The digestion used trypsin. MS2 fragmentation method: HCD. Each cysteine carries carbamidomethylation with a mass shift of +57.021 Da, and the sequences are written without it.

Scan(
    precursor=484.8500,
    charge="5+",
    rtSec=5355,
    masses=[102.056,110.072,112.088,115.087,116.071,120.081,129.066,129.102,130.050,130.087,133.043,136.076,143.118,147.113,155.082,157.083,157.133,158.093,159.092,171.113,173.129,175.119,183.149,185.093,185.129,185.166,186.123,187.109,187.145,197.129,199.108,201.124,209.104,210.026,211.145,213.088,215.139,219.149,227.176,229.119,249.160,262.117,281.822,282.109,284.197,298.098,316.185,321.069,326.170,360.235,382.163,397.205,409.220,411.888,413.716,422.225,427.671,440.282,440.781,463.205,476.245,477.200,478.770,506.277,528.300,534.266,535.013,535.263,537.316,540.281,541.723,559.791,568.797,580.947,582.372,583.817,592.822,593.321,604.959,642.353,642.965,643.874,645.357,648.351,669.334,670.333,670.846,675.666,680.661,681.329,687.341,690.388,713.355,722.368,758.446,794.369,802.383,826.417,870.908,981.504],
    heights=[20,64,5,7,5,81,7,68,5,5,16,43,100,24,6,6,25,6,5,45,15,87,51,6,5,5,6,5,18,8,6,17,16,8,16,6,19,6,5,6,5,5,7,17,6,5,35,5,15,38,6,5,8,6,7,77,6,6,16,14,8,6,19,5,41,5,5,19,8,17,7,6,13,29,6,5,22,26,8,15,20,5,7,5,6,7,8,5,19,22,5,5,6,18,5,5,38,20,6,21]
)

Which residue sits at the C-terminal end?
R, arginine.

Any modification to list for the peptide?
Modifications to report: none.

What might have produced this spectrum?
GIIPLDAHCCVEVLPDRDGKR
Conf.: 99%

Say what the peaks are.
  175.119 y1
  360.235 y3
  159.092 y4 3+
  316.185 y5 2+
  422.225 y7 2+
  281.822 y7 3+
  478.770 y8 2+
  528.300 y9 2+
  592.822 y10 2+
  642.353 y11 2+
  722.368 y12 2+
  802.383 y13 2+
  535.263 y13 3+
  870.908 y14 2+
  580.947 y14 3+
  642.965 y16 3+
  680.661 y17 3+
  171.113 b2
  284.197 b3
  158.093 y1-NH3
  826.417 y7-NH3
  413.716 y7-NH3 2+
  583.817 y10-H2O 2+
  713.355 y12-H2O 2+
  143.118 a2
  183.149 internal IP-CO
  185.093 internal PD-CO
  186.123 internal GK
  201.124 internal LD-CO
  209.104 internal AH
  211.145 internal IP
  213.088 internal PD
  227.176 internal II
  229.119 internal LD
  298.098 internal HC
  321.069 internal CC
  326.170 internal PLD
  397.205 internal PLDA
  534.266 internal PLDAH
  669.334 internal PDRDGK
  102.056 imm. E
  110.072 imm. H
  112.088 imm. R-NH3
  133.043 imm. C(cam)
  593.321 y10 2+ isotope

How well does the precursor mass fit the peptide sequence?
Error +1.5 ppm vs. calculated m/z 484.8493.

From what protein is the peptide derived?
Differentially expressed in FDCP 6 homolog (DEF6, Q9H4E7), residues 258 to 278.